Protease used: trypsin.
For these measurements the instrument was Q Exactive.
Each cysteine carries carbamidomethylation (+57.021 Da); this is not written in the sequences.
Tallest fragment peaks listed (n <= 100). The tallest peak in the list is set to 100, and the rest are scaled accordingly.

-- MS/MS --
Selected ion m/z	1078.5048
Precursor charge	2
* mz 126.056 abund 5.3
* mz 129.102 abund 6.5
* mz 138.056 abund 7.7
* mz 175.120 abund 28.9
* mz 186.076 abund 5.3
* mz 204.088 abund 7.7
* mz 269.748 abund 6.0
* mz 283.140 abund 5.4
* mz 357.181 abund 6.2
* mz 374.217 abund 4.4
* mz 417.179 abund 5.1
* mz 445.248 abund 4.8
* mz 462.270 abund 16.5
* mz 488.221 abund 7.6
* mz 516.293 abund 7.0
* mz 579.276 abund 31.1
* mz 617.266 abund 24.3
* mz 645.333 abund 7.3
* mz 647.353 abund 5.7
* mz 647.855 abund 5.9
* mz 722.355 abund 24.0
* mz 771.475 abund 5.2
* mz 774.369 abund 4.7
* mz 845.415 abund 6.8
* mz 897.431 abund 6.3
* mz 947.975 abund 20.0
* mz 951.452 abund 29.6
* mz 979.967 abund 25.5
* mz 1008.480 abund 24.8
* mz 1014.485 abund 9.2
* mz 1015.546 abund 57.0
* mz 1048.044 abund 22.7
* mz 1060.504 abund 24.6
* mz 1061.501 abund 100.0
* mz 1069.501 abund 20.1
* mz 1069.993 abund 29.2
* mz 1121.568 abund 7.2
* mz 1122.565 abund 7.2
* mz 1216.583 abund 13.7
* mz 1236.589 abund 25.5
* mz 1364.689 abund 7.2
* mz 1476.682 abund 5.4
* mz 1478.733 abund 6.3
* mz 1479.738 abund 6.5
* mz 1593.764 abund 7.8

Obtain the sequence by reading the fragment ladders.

The precursor is at m/z 1078.5048, its charge is 2+, and its neutral mass is 2154.995 Da.

y series | from C-terminus | start H2O + H+ (19.018):
y1 175.120: +156.102 = R
y3 374.217: +199.097 = a mass that would fit A + Q
y4 445.248: +71.031 = A
y5 516.293: +71.045 = A
y6 645.333: +129.040 = E
y7 774.369: +129.036 = E
y8 845.415: +71.046 = A
y9 1008.480: +163.065 = Y
y10 1121.568: +113.088 = L/I
y11 1236.589: +115.021 = D
y12 1364.689: +128.100 = K
y13 1478.733: +114.044 = N
y14 1593.764: +115.031 = D
MH+ minus the last y ion: 562.24 = residues left unassigned

Together the steps give (562.24 Da)DNKDLYAEEAA(199.097 Da)R, with each open stretch written as its mass. Mass does not tell L from I, so L stands for either.

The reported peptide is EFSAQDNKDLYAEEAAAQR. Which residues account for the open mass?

- EFSAQ: calculated 562.239, observed 562.24
- AQ: calculated 199.096, observed 199.097
Calculated mass 2154.982 Da; observed 2154.995 Da.

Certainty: 99%
Identified fragments: 1069.993 (p-NH3(2+)), 175.120 (y1), 1236.589 (y11), 1008.480 (y9), 1069.501 (p-H2O(2+)), 1593.764 (y14), 645.333 (y6), 1122.565 (y10 iso1), 1121.568 (y10), 1364.689 (y12), 516.293 (y5), 845.415 (y8), 1479.738 (y13 iso1), 1478.733 (y13), 417.179 (b4-H2O), 445.248 (y4), 774.369 (y7), 374.217 (y3)